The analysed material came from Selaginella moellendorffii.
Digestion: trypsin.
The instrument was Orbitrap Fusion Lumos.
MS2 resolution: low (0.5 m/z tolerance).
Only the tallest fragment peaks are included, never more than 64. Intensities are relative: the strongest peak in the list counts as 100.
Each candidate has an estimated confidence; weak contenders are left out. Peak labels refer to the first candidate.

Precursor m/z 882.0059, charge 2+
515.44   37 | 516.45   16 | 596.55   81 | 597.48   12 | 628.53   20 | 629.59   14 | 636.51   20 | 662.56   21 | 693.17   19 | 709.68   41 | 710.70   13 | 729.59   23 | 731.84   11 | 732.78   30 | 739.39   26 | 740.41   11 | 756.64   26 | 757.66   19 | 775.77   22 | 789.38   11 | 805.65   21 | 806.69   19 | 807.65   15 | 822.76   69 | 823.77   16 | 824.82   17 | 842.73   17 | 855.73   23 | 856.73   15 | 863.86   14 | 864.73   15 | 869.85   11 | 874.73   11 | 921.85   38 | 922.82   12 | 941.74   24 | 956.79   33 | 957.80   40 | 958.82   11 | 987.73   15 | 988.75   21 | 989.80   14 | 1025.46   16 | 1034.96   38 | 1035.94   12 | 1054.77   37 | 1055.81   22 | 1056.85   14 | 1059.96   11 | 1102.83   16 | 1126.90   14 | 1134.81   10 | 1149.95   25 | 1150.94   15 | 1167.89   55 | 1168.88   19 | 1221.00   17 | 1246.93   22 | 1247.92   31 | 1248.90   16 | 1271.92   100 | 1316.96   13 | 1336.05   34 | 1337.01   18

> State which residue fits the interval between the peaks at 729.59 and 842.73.
Difference 113.14, in line with leucine or isoleucine (L/I) (residue mass 113.08).

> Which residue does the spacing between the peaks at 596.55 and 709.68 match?
Observed 113.13, residue mass 113.08, matched to leucine or isoleucine (L/I).

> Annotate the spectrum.
| m/z | ion |
|---|---|
| 596.55 | y(6) |
| 709.68 | y(7) |
| 822.76 | y(8) |
| 921.85 | y(9) |
| 1034.96 | y(10) |
| 1149.95 | y(11) |
| 1221.00 | y(12) |
| 1336.05 | y(13) |
| 732.78 | y(14) 2+ |
| 789.38 | y(15) 2+ |
| 729.59 | b(7) |
| 842.73 | b(8) |
| 941.74 | b(9) |
| 1054.77 | b(10) |
| 1167.89 | b(11) |
| 1246.93 | b(12)-H2O |
| 1247.92 | b(12)-NH3 |
| 710.70 | y(7) isotope |
| 823.77 | y(8) isotope |
| 922.82 | y(9) isotope |
| 1035.94 | y(10) isotope |
| 1055.81 | b(10) isotope |
| 1150.94 | y(11) isotope |
| 1168.88 | b(11) isotope |
| 1248.90 | b(12)-NH3 isotope |
| 1337.01 | y(13) isotope |

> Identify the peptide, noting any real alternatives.
DALKDADLVIIPAGVPR - almost certain

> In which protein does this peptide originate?
Malate dehydrogenase (SELMODRAFT_232627, D8RXR3), residues 82 to 98 (not unique: other genes encoding it, 1).

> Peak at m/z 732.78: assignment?
m/z 732.78 is assigned as y(14) 2+, that is, the last 14 residues (KDADLVIIPAGVPR), charge 2+.

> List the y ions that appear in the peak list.
y6, y7, y8, y9, y10, y11, y12, y13, y14 and y15.